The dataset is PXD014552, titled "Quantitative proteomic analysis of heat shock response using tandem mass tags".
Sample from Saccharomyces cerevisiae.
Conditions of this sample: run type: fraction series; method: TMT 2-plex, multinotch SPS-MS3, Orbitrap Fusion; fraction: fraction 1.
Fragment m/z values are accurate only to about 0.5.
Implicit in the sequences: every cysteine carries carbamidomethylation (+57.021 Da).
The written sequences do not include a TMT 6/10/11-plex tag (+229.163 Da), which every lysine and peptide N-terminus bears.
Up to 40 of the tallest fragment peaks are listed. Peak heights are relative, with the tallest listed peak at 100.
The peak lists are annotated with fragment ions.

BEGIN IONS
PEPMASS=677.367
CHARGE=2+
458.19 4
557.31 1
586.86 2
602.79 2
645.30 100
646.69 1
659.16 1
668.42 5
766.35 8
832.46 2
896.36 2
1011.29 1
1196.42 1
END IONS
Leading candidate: none found
Observed mass: 1352.719 Da